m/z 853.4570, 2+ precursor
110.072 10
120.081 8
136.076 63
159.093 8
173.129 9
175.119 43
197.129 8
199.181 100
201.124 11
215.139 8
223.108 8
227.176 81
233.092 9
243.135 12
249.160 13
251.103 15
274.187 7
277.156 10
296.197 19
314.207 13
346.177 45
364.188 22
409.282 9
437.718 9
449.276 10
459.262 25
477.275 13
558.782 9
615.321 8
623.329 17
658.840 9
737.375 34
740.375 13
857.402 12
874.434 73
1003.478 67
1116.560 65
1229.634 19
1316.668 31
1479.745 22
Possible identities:
- ILYSLLEHNYWVR, 99%
Mods: none; Calculated mass: 1704.8988 Da; Precursor error: +0.4 ppm; Explained intensity: 97%; Protein match: glycine--tRNA ligase (NCU00405, Q7RYQ5); Position in protein: 580-592; Precursor neutral mass: 1704.899 Da; Stretches of unproven order: Y10-W11
What each peak is: 110.072 -> Imm-H, 136.076 -> Imm-Y, 159.093 -> Imm-W, 173.129 -> int SL-CO, 175.119 -> y(1), 199.181 -> a(2), 201.124 -> int SL, 215.139 -> int LE-CO, 223.108 -> int YS-CO, 227.176 -> b(2), 233.092 -> int YS-H2O, 243.135 -> int LE, 249.160 -> int LY-CO, 251.103 -> int YS, 274.187 -> y(2), 277.156 -> int LY, 296.197 -> int SLL-H2O, 314.207 -> int SLL, 346.177 -> int LYS-H2O, 364.188 -> int LYS, 437.718 -> y(6)^2, 449.276 -> a(4), 459.262 -> b(4)-H2O, 477.275 -> b(4), 558.782 -> y(8)^2, 615.321 -> y(9)^2, 623.329 -> y(4), 658.840 -> y(10)^2, 737.375 -> y(5), 740.375 -> y(11)^2, 857.402 -> y(6)-NH3, 874.434 -> y(6), 1003.478 -> y(7), 1116.560 -> y(8), 1229.634 -> y(9), 1316.668 -> y(10), 1479.745 -> y(11)

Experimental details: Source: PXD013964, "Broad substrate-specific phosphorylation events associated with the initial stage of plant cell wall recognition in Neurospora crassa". The sample derives from Neurospora crassa. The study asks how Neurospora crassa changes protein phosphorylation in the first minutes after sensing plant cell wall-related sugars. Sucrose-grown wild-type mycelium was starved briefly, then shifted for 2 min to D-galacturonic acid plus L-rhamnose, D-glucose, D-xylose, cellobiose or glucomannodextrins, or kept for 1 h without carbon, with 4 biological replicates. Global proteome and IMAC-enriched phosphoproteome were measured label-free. Proteins were proteolysed with trypsin. Mass spectrometer used: Q Exactive.